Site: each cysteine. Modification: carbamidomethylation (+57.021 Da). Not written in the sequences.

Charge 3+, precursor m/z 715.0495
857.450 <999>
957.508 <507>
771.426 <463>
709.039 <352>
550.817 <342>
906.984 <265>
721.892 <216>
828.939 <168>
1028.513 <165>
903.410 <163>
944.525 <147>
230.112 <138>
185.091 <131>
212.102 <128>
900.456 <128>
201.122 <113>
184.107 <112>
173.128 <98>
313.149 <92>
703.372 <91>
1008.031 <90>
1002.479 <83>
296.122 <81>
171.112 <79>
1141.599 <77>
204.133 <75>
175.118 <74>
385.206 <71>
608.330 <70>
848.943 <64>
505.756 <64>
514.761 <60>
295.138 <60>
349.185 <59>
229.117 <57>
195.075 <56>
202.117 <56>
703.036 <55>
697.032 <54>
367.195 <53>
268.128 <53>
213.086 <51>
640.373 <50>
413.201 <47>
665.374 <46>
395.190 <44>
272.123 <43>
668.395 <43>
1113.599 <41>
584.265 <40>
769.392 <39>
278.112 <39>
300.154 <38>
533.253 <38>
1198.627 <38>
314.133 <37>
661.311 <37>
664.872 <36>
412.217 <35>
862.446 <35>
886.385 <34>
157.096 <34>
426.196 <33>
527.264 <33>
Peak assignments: 175.118 (y1 +R), 944.525 (y9), 550.817 (y10 2+ +R), 608.330 (y11 2+ +D), 664.872 (y12 2+ +I), 721.892 (y13 2+ +N), 771.426 (y14 2+ +V), 828.939 (y15 2+ +D), 857.450 (y16 2+ +G), 906.984 (y17 2+ +V), 957.508 (y18 2+ +T), 1008.031 (y19 2+ +T), 230.112 (b2 +QT), 1198.627 (y11-NH3), 848.943 (y16-NH3 2+), 212.102 (b2-H2O), 213.086 (b2-NH3), 313.149 (b3-H2O), 314.133 (b3-NH3), 412.217 (b4-H2O), 413.201 (b4-NH3), 584.265 (b6-H2O), 202.117 (a2), 709.039 (parent-H2O 3+), 157.096 (internal VG), 171.112 (internal GI), 173.128 (internal TV-CO), 201.122 (internal TV), 229.117 (internal ID), 272.123 (internal VGD), 665.374 (y12 2+ isotope)
Match: QTTVGDVNIDRPGIFNIAGR [very high, 99%]
Modifications: none
Monoisotopic mass: 2142.1182 Da
Precursor error: +4.0 ppm
Bonds covered: 12 of 19
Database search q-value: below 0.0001
Measured neutral mass: 2142.127 Da

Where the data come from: Taxonomy: Sparus aurata. Recorded for this sample: material: skin mucus; treatment: hypoxia. The peptides result from digestion with trypsin. Measurements were performed with Q Exactive as the instrument.